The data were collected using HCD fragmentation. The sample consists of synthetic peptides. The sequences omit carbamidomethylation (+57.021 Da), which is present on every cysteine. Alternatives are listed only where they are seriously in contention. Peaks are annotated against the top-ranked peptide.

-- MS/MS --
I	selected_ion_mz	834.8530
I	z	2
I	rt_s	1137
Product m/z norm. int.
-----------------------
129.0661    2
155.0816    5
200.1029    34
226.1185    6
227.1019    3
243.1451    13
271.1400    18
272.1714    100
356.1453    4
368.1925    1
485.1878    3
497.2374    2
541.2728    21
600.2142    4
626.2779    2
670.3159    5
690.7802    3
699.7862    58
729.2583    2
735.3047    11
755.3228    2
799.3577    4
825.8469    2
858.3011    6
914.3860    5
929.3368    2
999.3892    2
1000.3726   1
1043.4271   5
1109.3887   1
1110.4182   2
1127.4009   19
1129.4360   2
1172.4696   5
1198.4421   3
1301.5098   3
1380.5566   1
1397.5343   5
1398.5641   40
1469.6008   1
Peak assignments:
m/z 272.1714: y2
m/z 541.2728: y5
m/z 670.3159: y6
m/z 799.3577: y7
m/z 914.3860: y8
m/z 1043.4271: y9
m/z 1172.4696: y10
m/z 1301.5098: y11
m/z 1398.5641: y12
m/z 699.7862: y12^2+
m/z 1469.6008: y13
m/z 735.3047: y13^2+
m/z 129.0661: b2
m/z 200.1029: b3
m/z 271.1400: b4
m/z 368.1925: b5
m/z 497.2374: b6
m/z 626.2779: b7
m/z 755.3228: b8
m/z 999.3892: b10
m/z 1397.5343: b14
m/z 1380.5566: y12-H2O
m/z 690.7802: y12-H2O^2+
m/z 1110.4182: b11-H2O
m/z 243.1451: a4
m/z 825.8469: precursor-H2O^2+
m/z 155.0816: internal PG
m/z 227.1019: internal PE
m/z 356.1453: internal PEE
m/z 485.1878: internal PEEE
m/z 600.2142: internal PEEED
m/z 729.2583: internal PEEEDE
Proposed peptide: GAAAPEEEDEEPGDPR
Match probability: 0.99
Modified residues: none
Chemical formula: C67H101N19O31
Mass error: +0.2 ppm
Bonds covered: 11 of 15